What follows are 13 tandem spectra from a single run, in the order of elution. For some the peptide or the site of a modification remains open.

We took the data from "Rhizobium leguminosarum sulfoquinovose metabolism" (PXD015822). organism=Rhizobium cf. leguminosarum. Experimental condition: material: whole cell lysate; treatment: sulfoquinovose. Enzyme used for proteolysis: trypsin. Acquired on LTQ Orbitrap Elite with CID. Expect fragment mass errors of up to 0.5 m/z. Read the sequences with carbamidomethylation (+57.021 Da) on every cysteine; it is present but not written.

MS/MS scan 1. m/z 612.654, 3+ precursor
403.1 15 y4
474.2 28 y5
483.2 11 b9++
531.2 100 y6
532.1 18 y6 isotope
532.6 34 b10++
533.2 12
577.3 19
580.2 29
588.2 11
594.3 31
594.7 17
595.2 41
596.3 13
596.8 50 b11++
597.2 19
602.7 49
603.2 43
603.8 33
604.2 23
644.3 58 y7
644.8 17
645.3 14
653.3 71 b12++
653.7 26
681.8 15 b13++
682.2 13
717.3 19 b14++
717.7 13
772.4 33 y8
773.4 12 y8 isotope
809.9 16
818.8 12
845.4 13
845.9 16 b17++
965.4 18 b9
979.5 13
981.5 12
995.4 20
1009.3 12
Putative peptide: TVEKN(deam)GYTAVQLGAGQAK (prob. 90%)

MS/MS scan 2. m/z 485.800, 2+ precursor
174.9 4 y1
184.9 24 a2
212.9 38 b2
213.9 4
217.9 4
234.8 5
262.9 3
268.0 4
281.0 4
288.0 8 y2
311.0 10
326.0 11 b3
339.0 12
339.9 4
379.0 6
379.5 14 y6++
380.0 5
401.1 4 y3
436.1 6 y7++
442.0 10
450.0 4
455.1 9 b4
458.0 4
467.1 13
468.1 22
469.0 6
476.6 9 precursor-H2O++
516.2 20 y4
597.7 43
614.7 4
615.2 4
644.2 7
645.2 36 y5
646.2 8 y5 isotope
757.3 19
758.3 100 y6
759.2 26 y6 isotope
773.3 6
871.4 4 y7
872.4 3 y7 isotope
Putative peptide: VLLEN(deam)LLR (prob. 98%)

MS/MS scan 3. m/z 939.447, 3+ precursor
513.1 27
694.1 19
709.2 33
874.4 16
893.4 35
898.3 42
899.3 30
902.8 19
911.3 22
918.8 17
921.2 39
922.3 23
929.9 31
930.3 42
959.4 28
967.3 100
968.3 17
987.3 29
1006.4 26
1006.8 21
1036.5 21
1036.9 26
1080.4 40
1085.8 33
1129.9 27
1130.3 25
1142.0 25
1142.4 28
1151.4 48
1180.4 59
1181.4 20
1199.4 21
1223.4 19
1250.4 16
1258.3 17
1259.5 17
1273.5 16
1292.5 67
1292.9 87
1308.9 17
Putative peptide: no confident match

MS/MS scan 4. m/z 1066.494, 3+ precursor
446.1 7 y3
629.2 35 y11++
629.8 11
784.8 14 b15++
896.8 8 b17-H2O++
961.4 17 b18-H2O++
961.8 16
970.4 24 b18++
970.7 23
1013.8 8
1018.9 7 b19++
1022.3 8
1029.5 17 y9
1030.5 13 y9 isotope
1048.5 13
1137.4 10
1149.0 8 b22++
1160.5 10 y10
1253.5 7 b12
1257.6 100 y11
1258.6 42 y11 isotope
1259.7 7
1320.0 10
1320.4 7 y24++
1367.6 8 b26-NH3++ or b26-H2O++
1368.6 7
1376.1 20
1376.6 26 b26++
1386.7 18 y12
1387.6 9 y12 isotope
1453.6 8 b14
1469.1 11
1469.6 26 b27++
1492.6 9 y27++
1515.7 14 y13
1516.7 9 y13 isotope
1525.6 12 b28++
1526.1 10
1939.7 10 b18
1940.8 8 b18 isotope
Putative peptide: VNENTGGEEHDATVDIEEPMGADNLLWLK with an M+1 precursor (prob. 95%)

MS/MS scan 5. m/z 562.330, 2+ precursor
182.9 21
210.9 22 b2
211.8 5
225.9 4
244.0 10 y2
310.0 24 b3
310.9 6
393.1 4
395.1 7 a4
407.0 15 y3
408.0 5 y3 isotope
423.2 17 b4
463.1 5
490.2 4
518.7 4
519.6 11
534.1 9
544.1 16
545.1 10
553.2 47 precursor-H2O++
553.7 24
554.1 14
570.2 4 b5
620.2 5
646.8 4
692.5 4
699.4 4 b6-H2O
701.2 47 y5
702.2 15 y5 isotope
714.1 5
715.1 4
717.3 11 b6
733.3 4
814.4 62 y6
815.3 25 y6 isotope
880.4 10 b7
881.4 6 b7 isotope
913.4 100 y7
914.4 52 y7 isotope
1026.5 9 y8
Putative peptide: PLVLFFYPK (prob. 99%)

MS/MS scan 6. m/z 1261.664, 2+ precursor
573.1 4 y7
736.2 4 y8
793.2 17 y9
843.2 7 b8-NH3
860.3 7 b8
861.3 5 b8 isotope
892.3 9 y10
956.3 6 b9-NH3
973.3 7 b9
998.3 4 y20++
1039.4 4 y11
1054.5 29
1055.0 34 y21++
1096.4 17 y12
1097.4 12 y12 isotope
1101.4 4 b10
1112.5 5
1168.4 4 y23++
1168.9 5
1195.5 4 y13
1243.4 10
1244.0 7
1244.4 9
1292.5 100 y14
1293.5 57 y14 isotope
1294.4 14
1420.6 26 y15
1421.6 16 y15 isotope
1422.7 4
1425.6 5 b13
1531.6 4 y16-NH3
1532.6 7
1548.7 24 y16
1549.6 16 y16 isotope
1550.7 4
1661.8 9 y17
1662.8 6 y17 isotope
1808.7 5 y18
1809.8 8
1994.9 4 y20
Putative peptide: NAIDLGEFIQKPVGFVGYGGVGGAR with an M+1 precursor (prob. 99%)

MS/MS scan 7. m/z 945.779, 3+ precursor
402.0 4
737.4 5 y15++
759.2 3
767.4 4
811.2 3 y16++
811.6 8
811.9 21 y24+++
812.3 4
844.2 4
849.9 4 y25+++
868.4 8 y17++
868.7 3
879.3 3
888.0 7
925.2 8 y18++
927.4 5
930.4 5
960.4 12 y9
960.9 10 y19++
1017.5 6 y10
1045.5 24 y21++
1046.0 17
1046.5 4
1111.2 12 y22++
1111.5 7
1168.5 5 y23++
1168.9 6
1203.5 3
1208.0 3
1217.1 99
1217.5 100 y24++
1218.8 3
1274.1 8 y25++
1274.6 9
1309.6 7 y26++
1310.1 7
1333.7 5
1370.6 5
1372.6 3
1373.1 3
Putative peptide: TDANPDMGLAIDFINAASGDGSTEPAKR with an M+1 precursor (prob. 85%)

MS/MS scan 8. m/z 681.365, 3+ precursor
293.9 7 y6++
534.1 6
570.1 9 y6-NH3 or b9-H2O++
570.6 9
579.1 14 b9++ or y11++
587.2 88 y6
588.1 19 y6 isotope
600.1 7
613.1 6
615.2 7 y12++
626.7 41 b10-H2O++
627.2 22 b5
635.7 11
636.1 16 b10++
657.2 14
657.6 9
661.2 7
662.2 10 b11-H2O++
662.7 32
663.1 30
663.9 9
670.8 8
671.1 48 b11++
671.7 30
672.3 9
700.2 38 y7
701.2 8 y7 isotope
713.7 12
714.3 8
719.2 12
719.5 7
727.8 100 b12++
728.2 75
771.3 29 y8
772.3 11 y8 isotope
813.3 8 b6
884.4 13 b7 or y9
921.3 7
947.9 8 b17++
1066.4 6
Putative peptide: RGNWLWAWSLAIPAGSQK with an M+1 precursor (prob. 90%)

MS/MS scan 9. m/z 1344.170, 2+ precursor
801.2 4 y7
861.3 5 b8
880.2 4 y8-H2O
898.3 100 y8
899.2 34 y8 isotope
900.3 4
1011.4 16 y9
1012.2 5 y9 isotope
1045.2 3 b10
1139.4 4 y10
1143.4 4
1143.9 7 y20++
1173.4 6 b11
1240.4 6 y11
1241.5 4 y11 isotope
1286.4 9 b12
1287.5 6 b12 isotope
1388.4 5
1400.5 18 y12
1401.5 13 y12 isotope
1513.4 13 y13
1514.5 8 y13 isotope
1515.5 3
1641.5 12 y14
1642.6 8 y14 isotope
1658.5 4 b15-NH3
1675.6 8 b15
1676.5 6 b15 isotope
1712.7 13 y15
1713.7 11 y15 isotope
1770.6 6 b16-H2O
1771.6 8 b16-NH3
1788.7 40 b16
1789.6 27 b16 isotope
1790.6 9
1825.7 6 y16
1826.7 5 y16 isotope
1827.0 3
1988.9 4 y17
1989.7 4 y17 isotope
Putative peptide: TGIEPEAYLAQICTQLPPSALEER with an M+1 precursor (prob. 99%)

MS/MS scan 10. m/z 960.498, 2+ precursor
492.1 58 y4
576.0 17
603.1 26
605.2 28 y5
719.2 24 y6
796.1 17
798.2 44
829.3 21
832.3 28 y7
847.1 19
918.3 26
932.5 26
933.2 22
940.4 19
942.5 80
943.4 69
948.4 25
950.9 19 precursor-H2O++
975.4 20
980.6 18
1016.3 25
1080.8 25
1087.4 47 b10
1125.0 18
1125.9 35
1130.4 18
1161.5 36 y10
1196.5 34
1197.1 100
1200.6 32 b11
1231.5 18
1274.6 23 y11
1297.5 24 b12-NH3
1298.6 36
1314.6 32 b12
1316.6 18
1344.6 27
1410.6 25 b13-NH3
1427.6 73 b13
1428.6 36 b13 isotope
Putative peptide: LSDAEEITDLINLPGYR with an M+1 precursor (prob. 80%)

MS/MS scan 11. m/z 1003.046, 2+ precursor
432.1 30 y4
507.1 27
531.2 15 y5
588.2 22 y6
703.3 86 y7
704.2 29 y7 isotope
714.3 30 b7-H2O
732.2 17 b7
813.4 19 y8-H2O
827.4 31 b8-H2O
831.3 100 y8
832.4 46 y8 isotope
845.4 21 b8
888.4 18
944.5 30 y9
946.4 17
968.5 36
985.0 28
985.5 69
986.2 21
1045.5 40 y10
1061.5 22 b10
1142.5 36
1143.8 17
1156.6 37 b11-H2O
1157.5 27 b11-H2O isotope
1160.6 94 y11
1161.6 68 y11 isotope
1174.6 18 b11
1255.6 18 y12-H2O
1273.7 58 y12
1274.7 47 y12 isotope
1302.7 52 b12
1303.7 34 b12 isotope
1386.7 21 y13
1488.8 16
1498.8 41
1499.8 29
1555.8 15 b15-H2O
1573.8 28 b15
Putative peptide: VFTGLTLLDTIQN(deam)GVGSIR (prob. 98%)

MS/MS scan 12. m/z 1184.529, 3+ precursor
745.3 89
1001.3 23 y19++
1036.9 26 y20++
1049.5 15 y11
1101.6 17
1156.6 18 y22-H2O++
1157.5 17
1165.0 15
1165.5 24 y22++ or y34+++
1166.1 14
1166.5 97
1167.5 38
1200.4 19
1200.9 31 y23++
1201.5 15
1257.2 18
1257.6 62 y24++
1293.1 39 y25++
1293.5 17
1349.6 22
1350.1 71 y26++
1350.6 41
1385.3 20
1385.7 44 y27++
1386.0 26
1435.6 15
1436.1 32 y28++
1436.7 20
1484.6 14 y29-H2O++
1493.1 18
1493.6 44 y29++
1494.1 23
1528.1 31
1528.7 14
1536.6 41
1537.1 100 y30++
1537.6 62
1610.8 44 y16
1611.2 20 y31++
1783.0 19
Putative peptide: GTATFSDTANALAQ(deam)EAGFWLDDAFASGGSAGYDHK with an M+1 precursor (prob. 55%); alternatively GTATFSDTAN(deam)ALAQEAGFWLDDAFASGGSAGYDHK with an M+1 precursor (prob. 30%)

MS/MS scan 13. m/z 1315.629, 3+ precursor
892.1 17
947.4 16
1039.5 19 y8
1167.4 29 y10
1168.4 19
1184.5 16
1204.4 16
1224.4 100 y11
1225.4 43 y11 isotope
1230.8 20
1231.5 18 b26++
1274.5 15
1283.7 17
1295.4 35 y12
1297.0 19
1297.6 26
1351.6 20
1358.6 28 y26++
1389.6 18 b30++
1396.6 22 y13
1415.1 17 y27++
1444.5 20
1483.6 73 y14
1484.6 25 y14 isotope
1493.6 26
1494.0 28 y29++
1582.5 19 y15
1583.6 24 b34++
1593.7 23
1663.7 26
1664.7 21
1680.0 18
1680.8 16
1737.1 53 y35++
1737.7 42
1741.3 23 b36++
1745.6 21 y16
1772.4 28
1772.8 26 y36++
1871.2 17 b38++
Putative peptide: LTSVAGGGDTVSALN(deam)HAGVADGFTYVSTAGGAFLEWMEGK (prob. 50%); alternatively LTSVAGGGDTVSALNHAGVADGFTYVSTAGGAFLEWMEGK with an M+1 precursor (prob. 40%)
Deamidation and a 13C precursor both add about 1 Da.